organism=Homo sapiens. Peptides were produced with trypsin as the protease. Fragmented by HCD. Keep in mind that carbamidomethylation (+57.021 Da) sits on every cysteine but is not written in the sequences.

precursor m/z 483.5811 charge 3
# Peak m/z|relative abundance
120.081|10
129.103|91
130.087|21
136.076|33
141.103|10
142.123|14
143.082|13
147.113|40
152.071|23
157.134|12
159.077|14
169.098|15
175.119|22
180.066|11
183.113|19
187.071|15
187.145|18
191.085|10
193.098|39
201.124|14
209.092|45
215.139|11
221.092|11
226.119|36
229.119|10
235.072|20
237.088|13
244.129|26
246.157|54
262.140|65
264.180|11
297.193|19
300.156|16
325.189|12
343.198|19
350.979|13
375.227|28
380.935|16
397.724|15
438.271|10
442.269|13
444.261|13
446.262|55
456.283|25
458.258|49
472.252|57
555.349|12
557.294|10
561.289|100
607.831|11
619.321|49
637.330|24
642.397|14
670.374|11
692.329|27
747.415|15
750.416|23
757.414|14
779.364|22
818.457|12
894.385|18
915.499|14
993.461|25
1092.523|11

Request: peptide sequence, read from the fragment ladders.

Precursor m/z 483.5811 at 3+ works out to 1447.721 Da neutral mass.

The y series goes from the C-terminus, and its starting value is water plus a proton (19.018):
y1 147.113: +128.095 = K
y2 262.140: +115.027 = D
y3 375.227: +113.087 = L/I
y4 446.262: +71.035 = A
y5 561.289: +115.027 = D
y6 692.329: +131.040 = M
y7 779.364: +87.035 = S
y8 894.385: +115.021 = D
y9 993.461: +99.076 = V
y10 1092.523: +99.062 = V
Spacing between the final y ion and MH+: 356.21 = a gap that this step does not resolve

b series, N-terminal end first, starting from the mass of a proton (1.007):
b2 229.119: +228.112 = a gap that may be D + L/I, or E + V, or M + P (this step gives no order)
b4 456.283: +227.164 = a gap that may be K + V (this step gives no order)
b5 555.349: +99.066 = V
b6 670.374: +115.025 = D
b7 757.414: +87.040 = S

Given the precursor mass, the b ion at 229.119 and the y ion at 1092.523 break bonds that are 128.09 apart: K

Result: [228.112]KVVDSMDALDK, incomplete where a mass is shown. Any L could be I.

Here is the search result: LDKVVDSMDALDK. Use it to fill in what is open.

- LD: calculated 228.111, observed 228.112
Calculated mass 1447.723 Da; observed 1447.721 Da.

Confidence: 0.99
Interpreted peaks: 147.113 -> y1, 262.140 -> y2, 375.227 -> y3, 446.262 -> y4, 561.289 -> y5, 692.329 -> y6, 779.364 -> y7, 894.385 -> y8, 993.461 -> y9, 1092.523 -> y10, 229.119 -> b2, 456.283 -> b4, 555.349 -> b5, 670.374 -> b6, 757.414 -> b7, 129.103 -> y1-H2O, 130.087 -> y1-NH3, 244.129 -> y2-H2O, 438.271 -> b4-H2O, 201.124 -> a2, 300.156 -> int DAL, 343.198 -> int DKV, 442.269 -> int DKVV